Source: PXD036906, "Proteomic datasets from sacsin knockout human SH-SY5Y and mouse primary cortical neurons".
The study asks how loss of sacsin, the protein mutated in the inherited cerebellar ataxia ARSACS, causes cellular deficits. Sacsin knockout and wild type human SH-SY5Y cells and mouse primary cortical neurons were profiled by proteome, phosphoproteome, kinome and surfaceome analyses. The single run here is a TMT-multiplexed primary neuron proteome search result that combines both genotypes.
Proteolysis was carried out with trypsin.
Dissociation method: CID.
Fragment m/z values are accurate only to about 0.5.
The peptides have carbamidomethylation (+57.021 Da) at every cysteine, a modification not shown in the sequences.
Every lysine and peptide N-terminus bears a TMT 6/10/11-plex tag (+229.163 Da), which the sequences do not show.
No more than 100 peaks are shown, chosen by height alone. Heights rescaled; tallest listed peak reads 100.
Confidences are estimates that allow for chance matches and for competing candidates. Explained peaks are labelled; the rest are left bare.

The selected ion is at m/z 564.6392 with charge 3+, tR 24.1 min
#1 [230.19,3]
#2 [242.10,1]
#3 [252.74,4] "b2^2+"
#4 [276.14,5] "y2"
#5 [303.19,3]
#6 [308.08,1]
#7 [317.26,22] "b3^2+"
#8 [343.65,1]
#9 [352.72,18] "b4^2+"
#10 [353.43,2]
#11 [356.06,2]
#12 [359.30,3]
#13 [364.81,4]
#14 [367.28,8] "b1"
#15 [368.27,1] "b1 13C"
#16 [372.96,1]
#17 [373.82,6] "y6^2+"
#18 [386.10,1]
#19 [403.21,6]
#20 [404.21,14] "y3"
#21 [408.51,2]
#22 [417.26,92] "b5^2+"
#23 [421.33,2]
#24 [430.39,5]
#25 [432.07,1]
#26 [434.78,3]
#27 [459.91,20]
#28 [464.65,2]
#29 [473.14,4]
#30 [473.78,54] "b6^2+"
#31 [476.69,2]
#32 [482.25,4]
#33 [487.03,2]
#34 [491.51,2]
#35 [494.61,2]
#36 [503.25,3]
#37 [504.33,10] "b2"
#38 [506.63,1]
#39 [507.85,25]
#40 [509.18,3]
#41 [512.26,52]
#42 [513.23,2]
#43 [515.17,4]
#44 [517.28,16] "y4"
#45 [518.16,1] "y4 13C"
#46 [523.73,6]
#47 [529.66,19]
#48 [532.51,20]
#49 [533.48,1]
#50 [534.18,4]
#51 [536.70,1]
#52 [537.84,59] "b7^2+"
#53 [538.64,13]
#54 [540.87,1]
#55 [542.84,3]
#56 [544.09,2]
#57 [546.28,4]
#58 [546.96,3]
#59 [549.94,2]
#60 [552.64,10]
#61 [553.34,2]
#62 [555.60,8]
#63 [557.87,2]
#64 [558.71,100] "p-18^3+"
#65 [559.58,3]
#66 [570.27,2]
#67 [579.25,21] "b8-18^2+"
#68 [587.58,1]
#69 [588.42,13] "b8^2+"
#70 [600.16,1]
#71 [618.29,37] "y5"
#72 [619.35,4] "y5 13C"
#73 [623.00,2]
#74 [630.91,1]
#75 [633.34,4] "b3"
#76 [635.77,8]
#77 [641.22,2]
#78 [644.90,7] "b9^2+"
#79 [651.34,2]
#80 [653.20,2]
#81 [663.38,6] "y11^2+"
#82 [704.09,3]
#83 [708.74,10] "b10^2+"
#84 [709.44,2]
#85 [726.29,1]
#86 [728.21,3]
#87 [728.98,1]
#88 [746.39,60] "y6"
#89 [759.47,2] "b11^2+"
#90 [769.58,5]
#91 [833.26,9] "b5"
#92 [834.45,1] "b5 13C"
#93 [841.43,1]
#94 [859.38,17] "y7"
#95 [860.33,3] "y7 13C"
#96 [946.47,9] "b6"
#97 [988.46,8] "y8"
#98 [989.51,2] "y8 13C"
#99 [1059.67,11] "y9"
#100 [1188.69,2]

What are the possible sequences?
HHEAEIQTLQTR
ID confidence: 99%

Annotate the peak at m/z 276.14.
The peak at m/z 276.14 is the ion y2, which here means the last 2 residues (TR), charge 1+.

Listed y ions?
y2, y3, y4, y5, y6, y7, y8, y9 and y11.